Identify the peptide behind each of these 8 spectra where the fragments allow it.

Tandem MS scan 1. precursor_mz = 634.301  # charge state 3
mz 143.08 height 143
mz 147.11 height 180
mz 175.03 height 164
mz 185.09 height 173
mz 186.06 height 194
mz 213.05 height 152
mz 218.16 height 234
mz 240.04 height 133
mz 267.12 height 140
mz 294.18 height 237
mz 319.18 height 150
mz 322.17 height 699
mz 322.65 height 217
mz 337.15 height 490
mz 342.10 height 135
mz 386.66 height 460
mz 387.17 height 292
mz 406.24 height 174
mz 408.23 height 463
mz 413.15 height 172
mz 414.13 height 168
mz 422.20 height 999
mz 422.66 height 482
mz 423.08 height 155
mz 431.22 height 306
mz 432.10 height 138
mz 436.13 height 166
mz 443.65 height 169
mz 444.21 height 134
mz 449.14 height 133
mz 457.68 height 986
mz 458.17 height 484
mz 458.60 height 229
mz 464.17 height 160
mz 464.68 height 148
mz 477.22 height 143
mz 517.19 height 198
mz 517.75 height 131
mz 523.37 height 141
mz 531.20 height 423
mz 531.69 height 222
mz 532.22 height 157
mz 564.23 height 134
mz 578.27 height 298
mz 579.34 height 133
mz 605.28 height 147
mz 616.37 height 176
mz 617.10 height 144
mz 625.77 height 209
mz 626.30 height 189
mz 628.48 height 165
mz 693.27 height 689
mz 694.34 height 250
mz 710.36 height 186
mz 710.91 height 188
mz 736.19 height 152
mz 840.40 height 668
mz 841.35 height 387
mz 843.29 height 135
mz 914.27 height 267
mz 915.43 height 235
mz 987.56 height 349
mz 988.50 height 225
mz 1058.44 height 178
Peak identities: none
ID: not identified

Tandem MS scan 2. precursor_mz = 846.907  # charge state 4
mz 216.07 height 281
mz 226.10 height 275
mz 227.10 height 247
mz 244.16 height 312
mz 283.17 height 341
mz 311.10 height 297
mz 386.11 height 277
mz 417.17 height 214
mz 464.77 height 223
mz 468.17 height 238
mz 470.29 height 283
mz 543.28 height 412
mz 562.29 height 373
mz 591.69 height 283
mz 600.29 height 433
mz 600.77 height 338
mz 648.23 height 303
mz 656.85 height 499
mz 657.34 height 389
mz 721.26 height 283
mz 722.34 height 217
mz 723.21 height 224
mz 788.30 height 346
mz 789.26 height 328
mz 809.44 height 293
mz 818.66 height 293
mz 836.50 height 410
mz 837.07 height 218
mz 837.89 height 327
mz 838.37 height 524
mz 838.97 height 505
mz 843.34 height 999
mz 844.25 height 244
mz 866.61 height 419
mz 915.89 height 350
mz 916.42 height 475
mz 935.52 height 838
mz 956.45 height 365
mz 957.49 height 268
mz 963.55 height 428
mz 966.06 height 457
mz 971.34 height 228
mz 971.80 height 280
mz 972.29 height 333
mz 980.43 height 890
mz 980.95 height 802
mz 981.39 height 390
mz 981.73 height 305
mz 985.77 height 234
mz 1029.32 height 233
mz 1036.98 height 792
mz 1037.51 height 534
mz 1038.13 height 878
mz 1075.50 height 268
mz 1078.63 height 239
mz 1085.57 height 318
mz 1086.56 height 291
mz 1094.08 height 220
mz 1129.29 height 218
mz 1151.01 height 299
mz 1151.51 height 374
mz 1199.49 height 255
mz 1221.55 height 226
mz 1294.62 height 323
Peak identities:
b2 216.07
b4-H2O 468.17
b9²⁺ 543.28
b10²⁺ 600.29
b11²⁺ 656.85
y8 721.26
y16²⁺ 809.44
y9 836.50
b7 843.34
b7 M+1 844.25
y17²⁺ 866.61
y18²⁺ 916.42
b8 956.45
b8 M+1 957.49
b26³⁺ 966.06
y19²⁺ 980.43
y20²⁺ 1036.98
y11 1078.63
b9 1085.57
y22²⁺ 1151.01
b10 1199.49
y13 1294.62
ID: NTNRDQNLENLIEVNSHVSENKN[+0.9840]GSSNTGAK - 0.75; NTNRDQNLENLIEVNSHVSEN[+0.9840]KNGSSNTGAK - 0.10; NTNRDQNLENLIEVNSHVSENKNGSSN[+0.9840]TGAK - 0.10
Same sequence; the site is what is uncertain.
Source protein: Sciellin (SCEL, O95171)

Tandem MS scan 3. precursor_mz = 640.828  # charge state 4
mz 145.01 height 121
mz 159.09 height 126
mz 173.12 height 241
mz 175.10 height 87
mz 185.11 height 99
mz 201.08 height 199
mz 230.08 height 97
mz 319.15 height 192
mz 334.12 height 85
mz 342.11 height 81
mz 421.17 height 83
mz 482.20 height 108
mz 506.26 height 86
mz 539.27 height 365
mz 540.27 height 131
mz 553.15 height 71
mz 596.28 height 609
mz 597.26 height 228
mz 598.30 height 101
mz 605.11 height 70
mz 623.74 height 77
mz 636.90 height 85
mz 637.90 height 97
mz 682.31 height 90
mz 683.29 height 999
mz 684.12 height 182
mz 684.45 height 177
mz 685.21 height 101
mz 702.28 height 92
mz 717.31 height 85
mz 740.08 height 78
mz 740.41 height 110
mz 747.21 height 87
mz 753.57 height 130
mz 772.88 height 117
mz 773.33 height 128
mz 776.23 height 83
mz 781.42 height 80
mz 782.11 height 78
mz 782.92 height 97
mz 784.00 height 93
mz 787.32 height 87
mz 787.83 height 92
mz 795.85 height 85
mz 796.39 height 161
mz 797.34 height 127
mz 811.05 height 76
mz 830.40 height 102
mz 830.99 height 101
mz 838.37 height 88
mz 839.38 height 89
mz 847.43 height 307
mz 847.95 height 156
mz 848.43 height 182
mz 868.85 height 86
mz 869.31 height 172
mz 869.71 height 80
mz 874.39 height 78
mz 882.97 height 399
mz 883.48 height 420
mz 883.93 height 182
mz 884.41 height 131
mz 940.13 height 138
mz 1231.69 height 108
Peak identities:
a2 173.12
y1 175.10
b2 201.08
y3 319.15
y7²⁺ 342.11
b4 421.17
y4 482.20
a5 506.26
y5 539.27
y5 M+1 540.27
y6 596.28
y6 M+1 597.26
y7 683.29
y7 M+1 684.12
b8-H2O 717.31
b17²⁺ 795.85
y8 796.39
b18-H2O²⁺ 838.37
b18²⁺ 847.43
b19²⁺ 882.97
ID: SLYGLGGSKRISIGGGSCAISGGYGSR - 0.90
Modifications: none
Chemical formula: C108H178N34O36S
Residues whose order the peaks leave open: S1-L2, Y3-G4, L5-S17, G25-S26

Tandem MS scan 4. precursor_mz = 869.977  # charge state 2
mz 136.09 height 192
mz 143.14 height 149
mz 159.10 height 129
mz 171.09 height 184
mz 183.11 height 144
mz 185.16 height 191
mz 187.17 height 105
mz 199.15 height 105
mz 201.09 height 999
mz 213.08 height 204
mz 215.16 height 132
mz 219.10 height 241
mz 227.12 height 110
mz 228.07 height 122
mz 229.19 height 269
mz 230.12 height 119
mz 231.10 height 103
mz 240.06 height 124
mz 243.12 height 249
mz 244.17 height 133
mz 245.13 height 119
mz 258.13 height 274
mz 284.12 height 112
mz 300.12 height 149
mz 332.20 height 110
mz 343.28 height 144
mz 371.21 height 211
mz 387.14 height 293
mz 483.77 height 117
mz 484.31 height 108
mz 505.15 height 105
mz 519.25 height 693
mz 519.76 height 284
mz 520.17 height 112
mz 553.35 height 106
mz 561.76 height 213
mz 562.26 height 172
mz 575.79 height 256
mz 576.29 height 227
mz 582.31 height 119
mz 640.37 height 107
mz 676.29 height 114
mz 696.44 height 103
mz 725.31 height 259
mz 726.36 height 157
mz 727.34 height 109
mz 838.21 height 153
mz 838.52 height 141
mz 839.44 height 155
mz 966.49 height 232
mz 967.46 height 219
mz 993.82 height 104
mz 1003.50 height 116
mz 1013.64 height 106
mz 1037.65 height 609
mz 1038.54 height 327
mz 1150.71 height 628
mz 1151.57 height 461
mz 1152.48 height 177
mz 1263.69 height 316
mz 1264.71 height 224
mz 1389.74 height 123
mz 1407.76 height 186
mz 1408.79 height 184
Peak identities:
y2-H2O 201.09
y2 219.10
b3-H2O 258.13
y3 332.20
y4-H2O 371.21
b4-NH3 387.14
b9²⁺ 483.77
b10²⁺ 519.25
y11²⁺ or b11²⁺ 576.29
b7 725.31
b7 M+1 726.36
b8 838.52
b9 966.49
b10 1037.65
b10 M+1 1038.54
b11 1150.71
b12 1263.69
b12 M+1 1264.71
b14-H2O 1389.74
b14 1407.76
b14 M+1 1408.79
ID: FGAQLAHIQALISGIEA - 0.99
Modifications: none
Chemical formula: C79H127N21O23
Source protein: Keratin, type I cytoskeletal 19 (KRT19, P08727)
Residues whose order the peaks leave open: F1-H7, S13-G14, E16-A17

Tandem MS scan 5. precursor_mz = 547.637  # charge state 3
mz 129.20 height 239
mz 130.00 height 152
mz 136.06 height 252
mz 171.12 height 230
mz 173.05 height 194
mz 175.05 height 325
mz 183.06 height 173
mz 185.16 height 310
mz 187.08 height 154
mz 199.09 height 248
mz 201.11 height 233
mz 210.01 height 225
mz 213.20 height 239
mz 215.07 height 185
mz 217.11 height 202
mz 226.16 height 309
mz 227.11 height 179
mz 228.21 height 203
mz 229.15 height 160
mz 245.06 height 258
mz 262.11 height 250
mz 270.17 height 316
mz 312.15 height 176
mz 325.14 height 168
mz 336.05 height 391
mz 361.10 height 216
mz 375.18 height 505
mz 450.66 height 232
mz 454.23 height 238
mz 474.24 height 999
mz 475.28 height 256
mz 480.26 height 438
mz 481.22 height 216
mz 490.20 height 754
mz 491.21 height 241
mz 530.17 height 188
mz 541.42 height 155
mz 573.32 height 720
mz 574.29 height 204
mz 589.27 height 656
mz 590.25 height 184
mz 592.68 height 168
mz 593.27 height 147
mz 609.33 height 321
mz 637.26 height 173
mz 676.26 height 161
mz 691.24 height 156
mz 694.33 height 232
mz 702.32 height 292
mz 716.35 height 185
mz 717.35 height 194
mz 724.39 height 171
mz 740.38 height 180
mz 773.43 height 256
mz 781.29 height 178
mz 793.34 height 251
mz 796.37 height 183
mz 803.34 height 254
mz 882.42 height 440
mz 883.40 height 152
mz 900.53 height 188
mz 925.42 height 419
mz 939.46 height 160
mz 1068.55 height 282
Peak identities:
y1 175.05
y2-NH3 245.06
y2 262.11
b2 270.17
y3 375.18
b9-H2O²⁺ 454.23
y4 474.24
y4 M+1 475.28
b4 480.26
y5 573.32
y5 M+1 574.29
b5 609.33
y6 716.35
b6 724.39
y7 773.43
b7 781.29
b9 925.42
b10 1068.55
ID: RIPIEDGSGE[+14.0157]VVLSR - 0.85
Modifications: methylation on E10
Chemical formula: C70H121N21O24
Source protein: Complement C3 (C3, P01024)
Residues whose order the peaks leave open: R1-I2, P3-I4

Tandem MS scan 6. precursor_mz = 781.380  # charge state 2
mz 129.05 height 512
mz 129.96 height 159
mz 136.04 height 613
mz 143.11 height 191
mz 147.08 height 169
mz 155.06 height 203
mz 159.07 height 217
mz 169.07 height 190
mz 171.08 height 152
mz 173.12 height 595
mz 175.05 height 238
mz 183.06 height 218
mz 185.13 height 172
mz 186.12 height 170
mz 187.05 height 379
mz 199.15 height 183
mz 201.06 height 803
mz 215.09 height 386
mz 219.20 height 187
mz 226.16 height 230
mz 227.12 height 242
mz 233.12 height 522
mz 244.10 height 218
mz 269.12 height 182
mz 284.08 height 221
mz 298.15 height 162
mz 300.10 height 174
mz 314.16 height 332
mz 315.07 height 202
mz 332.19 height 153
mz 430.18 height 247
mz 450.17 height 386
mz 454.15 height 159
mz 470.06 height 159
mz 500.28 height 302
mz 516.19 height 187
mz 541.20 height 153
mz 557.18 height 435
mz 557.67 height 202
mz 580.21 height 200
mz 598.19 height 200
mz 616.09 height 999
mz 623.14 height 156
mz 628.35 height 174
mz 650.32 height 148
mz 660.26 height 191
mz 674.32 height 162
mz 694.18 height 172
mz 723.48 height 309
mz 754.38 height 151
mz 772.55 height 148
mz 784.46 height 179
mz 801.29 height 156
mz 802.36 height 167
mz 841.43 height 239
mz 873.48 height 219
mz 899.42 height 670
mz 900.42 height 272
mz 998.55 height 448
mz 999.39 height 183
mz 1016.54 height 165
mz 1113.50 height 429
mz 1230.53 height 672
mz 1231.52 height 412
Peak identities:
a2 173.12
b2-H2O 183.06
b2 201.06
y2 233.12
b3-H2O or y3-H2O 314.16
y3 or b3 332.19
y12²⁺ or b12²⁺ 616.09
p-H2O²⁺ 772.55
y8 801.29
y12 1230.53
y12 M+1 1231.52
ID: ISMPGFKGEGPEVDV - 0.60

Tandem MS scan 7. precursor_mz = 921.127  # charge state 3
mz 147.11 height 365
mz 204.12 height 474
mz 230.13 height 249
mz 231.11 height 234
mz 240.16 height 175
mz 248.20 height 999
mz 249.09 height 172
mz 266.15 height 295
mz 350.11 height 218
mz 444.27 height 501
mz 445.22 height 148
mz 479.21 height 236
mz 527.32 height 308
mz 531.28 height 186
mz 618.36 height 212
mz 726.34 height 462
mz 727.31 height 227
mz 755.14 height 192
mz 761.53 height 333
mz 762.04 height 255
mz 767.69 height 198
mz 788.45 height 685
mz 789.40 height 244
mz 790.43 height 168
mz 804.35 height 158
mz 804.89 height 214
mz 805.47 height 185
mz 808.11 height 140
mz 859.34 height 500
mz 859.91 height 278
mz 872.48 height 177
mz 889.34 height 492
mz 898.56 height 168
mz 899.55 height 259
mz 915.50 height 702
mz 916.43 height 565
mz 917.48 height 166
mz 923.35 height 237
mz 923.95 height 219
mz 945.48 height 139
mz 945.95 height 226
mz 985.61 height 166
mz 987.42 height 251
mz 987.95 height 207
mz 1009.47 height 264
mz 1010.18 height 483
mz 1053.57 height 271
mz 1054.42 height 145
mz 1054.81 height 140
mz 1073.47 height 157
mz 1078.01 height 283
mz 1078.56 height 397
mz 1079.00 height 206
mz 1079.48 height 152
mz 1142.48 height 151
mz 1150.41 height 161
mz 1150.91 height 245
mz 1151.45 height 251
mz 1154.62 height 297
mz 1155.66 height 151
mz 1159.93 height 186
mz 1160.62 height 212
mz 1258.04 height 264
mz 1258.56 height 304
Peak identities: none
ID: not identified

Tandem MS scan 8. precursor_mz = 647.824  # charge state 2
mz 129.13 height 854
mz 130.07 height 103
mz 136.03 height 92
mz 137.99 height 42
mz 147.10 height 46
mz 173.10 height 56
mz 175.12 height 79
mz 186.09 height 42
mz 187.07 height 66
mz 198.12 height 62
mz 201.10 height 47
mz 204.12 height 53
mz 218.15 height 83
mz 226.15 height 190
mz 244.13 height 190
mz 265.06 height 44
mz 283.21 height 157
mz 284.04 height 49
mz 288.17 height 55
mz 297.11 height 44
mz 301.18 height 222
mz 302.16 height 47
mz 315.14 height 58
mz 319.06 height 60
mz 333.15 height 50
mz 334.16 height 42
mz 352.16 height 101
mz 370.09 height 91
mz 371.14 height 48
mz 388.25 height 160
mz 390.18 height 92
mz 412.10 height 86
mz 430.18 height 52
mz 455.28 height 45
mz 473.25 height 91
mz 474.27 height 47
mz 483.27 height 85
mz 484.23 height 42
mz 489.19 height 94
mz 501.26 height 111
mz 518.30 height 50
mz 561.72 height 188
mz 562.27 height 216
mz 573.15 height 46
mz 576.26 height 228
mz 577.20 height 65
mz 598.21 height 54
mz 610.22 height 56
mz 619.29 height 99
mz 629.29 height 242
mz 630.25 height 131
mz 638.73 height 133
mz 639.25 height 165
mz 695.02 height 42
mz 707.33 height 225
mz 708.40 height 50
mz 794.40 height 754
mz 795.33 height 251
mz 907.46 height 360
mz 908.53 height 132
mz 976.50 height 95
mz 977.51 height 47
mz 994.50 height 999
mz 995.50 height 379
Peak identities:
b2 173.10
y1 175.12
y2-H2O 244.13
b3-H2O 283.21
b3 301.18
y3 319.06
b4-H2O 370.09
b4 388.25
y4 390.18
a5 473.25
b5-H2O 483.27
y5 489.19
b5 501.26
y11²⁺ 562.27
y6 576.26
y6 M+1 577.20
y12²⁺ 619.29
p-H2O²⁺ 638.73
y7 707.33
y7 M+1 708.40
y8 794.40
y8 M+1 795.33
y9 907.46
y9 M+1 908.53
b10 976.50
y10 994.50
y10 M+1 995.50
ID: GN[+0.9840]KSISMSVAGSR - 0.98
Modifications: deamidation on N2
Chemical formula: C51H91N17O20S
Source protein: Keratin, type II cytoskeletal 4 (KRT4, P19013)
Residues whose order the peaks leave open: G11-S12

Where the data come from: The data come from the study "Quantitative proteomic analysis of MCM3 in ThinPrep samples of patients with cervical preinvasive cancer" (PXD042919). Species sampled: Homo sapiens. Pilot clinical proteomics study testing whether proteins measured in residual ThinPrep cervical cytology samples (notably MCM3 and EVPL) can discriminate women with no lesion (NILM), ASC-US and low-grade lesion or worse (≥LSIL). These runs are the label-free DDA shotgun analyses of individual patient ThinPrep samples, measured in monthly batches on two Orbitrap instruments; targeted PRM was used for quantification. Digestion was done with trypsin. Fragment tolerance: 0.5 m/z.